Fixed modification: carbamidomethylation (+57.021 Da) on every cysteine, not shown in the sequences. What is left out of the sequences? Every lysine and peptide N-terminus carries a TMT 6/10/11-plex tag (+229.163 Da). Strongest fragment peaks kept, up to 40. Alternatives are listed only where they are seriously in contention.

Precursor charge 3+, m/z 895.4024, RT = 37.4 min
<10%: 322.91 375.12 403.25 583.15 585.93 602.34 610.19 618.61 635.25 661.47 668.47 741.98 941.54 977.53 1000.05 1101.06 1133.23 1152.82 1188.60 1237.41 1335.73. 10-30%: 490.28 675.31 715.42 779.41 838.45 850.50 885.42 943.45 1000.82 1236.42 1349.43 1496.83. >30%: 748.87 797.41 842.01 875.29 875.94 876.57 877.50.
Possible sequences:
1. GEADLFDSGDIFSTGTGS(ph)QSVER | 0.50
2. GEADLFDSGDIFSTGT(ph)GSQSVER | 0.20
3. GEADLFDSGDIFSTGTGSQS(ph)VER | 0.15
The site of the modification is ambiguous.
Assigned peaks under the best match:
mz,ion
748.87,b12²⁺
842.01,y7
675.31,b11²⁺
1496.83,b12
715.42,b5
490.28,y4
1236.42,b10
943.45,y8
1237.41,b10 13C
1188.60,y11
618.61,y5
977.53,b7
941.54,b17-H2O²⁺
668.47,y12²⁺
585.93,y11-H2O²⁺
1335.73,y12
602.34,b4
403.25,y3

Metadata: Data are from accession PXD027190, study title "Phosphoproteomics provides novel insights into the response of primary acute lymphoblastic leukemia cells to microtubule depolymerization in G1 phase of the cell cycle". The sample was sourced from Homo sapiens. Experimental condition: strain: ALL-5 primary acute lymphoblastic leukemia cells; material: cells (G1 phase, elutriated); health: acute lymphoblastic leukemia; medium: Iscove's Modified Dulbecco's Medium with supplements; extract: phosphopeptide enriched (TiO2 and Fe-NTA). Peptides were generated by digestion with trypsin. Acquisition instrument: Orbitrap Fusion Lumos. Low-resolution MS/MS; allow 0.5 m/z on fragment masses.